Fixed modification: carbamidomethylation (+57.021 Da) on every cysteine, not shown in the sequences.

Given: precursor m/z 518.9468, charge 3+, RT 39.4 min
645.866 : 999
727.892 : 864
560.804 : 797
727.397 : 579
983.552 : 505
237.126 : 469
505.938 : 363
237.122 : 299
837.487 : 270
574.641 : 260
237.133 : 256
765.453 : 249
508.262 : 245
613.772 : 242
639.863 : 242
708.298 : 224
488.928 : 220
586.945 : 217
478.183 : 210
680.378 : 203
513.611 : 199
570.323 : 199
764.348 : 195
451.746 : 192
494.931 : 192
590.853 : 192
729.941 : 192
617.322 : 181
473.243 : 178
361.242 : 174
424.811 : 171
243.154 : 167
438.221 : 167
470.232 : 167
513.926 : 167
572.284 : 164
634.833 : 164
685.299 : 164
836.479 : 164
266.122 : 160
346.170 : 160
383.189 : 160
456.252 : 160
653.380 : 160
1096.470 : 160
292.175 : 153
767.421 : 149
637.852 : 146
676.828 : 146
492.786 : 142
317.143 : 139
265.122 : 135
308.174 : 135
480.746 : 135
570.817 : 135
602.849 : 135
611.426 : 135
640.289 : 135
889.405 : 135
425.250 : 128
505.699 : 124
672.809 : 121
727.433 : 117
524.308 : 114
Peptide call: TYAVHFALQYLTK
Chance of being right: 99%
Also possible: none close
Modified residues: none
Elemental formula: C75H111N17O19
Monoisotopic mass: 1553.8242 Da
Mass error: -3.6 ppm
Share of listed intensity explained: 35%
Bond coverage: 8 of 12
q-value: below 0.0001
Observed mass: 1553.819 Da
Stretches of unproven order: A3-V4, L8-Q9, L11-K13
Explained peaks:
237.12 a2
265.12 b2
308.17 AVH internal
361.24 y3
524.31 y4
560.80 y9 2+
572.28 b5
645.87 y11 2+
727.40 y12 2+
727.89 y12 2+ M+1
765.45 y6
836.48 y7
983.55 y8

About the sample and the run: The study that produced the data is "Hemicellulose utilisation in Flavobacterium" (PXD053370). Sampled organism(s): Flavobacterium sp. F52. Sample conditions: material: whole cells; medium: minimal A medium with glucose. Cleavage enzyme: trypsin. Spectrometer: Orbitrap Fusion.